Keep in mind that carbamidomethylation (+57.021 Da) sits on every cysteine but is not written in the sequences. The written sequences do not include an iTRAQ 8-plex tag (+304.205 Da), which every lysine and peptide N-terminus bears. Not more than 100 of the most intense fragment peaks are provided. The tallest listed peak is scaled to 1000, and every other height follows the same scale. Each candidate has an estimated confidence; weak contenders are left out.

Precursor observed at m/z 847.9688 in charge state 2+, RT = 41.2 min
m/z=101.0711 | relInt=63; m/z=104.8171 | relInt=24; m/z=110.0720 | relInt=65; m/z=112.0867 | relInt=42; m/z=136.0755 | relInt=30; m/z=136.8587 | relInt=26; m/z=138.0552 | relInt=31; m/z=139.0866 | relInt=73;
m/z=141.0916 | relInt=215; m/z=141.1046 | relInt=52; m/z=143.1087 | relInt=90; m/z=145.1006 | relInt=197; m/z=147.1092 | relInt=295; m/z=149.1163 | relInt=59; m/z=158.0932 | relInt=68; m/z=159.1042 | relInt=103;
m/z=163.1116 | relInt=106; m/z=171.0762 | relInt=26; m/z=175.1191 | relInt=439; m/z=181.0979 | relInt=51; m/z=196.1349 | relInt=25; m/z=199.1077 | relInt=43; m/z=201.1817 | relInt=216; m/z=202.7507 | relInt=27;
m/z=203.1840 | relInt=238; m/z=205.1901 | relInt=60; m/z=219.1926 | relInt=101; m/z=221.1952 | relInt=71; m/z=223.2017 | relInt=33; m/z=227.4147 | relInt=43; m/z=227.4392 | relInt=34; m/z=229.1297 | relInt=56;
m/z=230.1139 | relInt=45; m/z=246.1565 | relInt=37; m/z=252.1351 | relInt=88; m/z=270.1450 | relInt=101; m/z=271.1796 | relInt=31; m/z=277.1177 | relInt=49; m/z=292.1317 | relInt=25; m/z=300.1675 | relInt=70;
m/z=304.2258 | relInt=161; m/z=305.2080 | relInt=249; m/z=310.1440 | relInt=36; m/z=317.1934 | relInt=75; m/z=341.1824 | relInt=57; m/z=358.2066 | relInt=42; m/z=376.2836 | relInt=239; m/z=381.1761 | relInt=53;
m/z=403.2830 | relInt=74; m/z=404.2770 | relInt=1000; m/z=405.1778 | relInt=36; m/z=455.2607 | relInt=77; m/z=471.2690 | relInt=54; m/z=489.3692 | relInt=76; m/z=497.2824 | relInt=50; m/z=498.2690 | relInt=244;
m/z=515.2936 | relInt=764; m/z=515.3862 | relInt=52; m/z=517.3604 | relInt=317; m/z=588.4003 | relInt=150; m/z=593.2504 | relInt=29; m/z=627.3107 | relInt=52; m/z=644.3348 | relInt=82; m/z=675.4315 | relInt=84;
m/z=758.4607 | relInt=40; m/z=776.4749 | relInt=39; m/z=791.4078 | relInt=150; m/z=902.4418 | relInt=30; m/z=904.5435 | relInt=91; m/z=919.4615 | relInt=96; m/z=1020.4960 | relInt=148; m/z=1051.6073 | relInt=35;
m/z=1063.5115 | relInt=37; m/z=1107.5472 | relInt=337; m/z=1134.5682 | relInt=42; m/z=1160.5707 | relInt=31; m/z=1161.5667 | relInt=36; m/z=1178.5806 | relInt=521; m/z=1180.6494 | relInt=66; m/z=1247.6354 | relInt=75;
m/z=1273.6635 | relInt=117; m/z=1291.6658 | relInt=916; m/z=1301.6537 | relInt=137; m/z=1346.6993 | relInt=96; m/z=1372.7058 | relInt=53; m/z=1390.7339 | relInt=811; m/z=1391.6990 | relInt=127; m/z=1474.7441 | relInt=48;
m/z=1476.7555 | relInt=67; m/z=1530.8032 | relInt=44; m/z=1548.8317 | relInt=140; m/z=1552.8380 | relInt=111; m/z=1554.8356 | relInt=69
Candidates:
1. VLASTQFEPTAAR, probability 99%
PTMs: only the fixed ones | Mass error: -4.4 ppm | Bonds covered: 11 of 12 | Order not fixed by the main ion series: P9-T10
Peak identities:
175.1191: y1+
246.1565: y2+
317.1934: y3+
515.2936: y5+
644.3348: y6+
791.4078: y7+
919.4615: y8+
1020.4960: y9+
1107.5472: y10+
1178.5806: y11+
1291.6658: y12+
404.2770: b1+
517.3604: b2+
588.4003: b3+
675.4315: b4+
776.4749: b5+
904.5435: b6+
1051.6073: b7+
1180.6494: b8+
158.0932: y1-NH3+
229.1297: y2-NH3+
300.1675: y3-NH3+
497.2824: y5-H2O+
498.2690: y5-NH3+
627.3107: y6-NH3+
902.4418: y8-NH3+
1160.5707: y11-H2O+
1161.5667: y11-NH3+
1273.6635: y12-H2O+
758.4607: b5-H2O+
376.2836: a1+
489.3692: a2+
181.0979: PT-H2O internal
199.1077: PT internal
230.1139: TQ internal
252.1351: PTA-H2O internal
270.1450: PTA internal
277.1177: FE internal
341.1824: PTAA internal
405.1778: QFE internal
101.0711: imm. Q
112.0867: imm. R-NH3

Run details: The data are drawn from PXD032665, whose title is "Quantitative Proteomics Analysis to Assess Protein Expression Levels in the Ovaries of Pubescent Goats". Species sampled: Capra hircus. Conditions of this sample: strain: Anhui white goat; material: ovary; itraq mix: prepubertal and pubertal ovaries. The sample was digested using trypsin. For these measurements the instrument was Q Exactive HF.